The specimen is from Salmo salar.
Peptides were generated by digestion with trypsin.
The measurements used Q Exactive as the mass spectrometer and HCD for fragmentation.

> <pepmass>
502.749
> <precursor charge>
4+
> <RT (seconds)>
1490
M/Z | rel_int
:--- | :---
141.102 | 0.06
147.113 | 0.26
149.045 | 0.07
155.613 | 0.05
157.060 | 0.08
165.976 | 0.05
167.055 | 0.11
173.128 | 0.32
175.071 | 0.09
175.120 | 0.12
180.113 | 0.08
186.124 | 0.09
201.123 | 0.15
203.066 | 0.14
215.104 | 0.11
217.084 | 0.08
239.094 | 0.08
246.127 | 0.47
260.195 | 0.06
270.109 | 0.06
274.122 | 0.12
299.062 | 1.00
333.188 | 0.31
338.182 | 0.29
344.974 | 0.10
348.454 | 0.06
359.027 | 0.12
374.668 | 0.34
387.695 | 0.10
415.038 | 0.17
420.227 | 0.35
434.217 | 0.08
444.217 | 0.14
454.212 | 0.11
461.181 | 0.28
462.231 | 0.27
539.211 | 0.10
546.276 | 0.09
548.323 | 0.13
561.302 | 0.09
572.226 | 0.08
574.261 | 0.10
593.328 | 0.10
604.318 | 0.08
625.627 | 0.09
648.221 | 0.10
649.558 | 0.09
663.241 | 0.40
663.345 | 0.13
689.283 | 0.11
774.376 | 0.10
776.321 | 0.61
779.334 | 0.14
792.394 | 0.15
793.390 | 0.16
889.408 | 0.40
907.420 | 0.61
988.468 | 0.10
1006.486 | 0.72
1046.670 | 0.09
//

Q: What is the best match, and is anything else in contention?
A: ISDDGKC[Carbamidomethyl]IIVDEDKC[Carbamidomethyl]LK - near certain, 99%

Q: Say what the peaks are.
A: 147.11 [y1]; 260.20 [y2]; 420.23 [y3]; 548.32 [y4]; 663.35 [y5]; 792.39 [y6]; 907.42 [y7]; 454.21 [y7^2+]; 1006.49 [y8]; 201.12 [b2]; 776.32 [b7]; 889.41 [b8]; 774.38 [y6-H2O]; 387.70 [y6-H2O^2+]; 988.47 [y8-H2O]; 173.13 [a2]; 461.18 [DGKC[Carbamidomethyl] internal]

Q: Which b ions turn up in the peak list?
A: b2, b7 and b8.

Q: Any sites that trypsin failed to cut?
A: Yes, 2; the enzyme did not cut after K6 and K14.

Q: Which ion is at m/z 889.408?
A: The ion observed at m/z 889.408 is b8. It represents the first 8 residues (ISDDGKCI), charge 1+.